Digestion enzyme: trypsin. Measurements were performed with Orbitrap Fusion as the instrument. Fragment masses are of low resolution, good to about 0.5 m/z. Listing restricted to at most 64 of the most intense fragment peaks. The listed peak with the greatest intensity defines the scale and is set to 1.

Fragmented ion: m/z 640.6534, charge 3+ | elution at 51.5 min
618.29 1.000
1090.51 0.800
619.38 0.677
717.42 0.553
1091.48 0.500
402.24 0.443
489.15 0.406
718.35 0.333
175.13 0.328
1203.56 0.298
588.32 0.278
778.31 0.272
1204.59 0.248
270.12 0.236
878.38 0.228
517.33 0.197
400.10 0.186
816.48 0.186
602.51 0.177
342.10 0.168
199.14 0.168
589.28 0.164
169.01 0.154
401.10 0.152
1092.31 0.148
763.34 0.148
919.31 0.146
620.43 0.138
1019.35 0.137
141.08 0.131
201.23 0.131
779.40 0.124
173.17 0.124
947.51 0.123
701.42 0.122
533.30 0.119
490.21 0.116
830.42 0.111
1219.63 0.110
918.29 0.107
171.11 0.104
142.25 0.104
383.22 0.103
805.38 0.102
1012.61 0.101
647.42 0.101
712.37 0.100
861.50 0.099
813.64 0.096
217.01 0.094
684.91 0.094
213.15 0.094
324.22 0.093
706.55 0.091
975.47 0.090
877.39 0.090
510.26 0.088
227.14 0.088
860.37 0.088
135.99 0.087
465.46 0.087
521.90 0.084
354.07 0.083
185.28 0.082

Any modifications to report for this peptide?
No, nothing to report.

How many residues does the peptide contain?
Its length is 17 residues.

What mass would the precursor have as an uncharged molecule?
1918.938 Da, which is the difference m/z − 1.00728 multiplied by 3.

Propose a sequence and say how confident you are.
ATARPTFDDDLVTDQVR (99%)

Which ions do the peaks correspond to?
173.17 is b2, 175.13 is y1, 383.22 is b4-NH3, 400.10 is b4, 402.24 is y3, 517.33 is y4, 521.90 is y9-H2O++, 588.32 is y10++, 602.51 is b11++, 618.29 is y5, 712.37 is y12++, 717.42 is y6, 718.35 is y6 isotope, 830.42 is y7, 860.37 is b8, 975.47 is b9, 1090.51 is b10, 1091.48 is b10 isotope, 1203.56 is b11, 1204.59 is b11 isotope

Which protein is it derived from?
Oxidoreductase, aldo/keto reductase family (MSMEI_6564, I7FNY1), residues 258 to 274.

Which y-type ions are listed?
y1, y3, y4, y5, y6, y7, y10 and y12.

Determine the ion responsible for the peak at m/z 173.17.
Ion: b2. m/z: 173.17. Corresponds to the first 2 residues (AT), charge 1+.

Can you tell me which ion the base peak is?
The ion y5 gives the peak at m/z 618.29; it corresponds to the last 5 residues (TDQVR), charge 1+.